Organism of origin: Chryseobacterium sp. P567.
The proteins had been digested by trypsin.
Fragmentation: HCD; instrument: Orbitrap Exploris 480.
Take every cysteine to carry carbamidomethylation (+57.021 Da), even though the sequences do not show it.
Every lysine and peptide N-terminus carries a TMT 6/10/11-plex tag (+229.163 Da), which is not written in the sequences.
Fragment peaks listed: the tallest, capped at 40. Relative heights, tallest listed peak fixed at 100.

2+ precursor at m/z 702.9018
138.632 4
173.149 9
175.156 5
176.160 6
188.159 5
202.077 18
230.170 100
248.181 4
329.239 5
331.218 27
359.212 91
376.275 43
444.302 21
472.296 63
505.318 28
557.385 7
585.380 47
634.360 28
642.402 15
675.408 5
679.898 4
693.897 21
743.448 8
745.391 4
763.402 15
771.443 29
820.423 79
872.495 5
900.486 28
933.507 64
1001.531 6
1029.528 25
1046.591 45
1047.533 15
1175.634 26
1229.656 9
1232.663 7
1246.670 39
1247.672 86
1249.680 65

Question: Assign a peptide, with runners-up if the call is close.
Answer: EILGEEEK
Probability correct: 99%

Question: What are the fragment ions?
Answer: 230.170 = intact tag; 331.218 = a1; 359.212 = b1; 376.275 = y1; 444.302 = a2; 472.296 = b2; 505.318 = y2; 557.385 = a3; 585.380 = b3; 634.360 = y3; 642.402 = b4; 693.897 = p-H2O++; 743.448 = a5; 745.391 = y4-H2O; 763.402 = y4; 771.443 = b5; 820.423 = y5; 872.495 = a6; 900.486 = b6; 933.507 = y6; 1001.531 = a7; 1029.528 = b7; 1046.591 = y7

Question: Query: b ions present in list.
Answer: b1, b2, b3, b4, b5, b6 and b7.

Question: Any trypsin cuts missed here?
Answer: No.

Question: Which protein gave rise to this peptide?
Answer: Urocanate hydratase (hutU, A0AAD0YSD7, Chryseobacterium indologenes), residues 33 to 40 (not unique: other genes encoding it, 1).

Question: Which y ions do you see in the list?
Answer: y1, y2, y3, y4, y5, y6 and y7.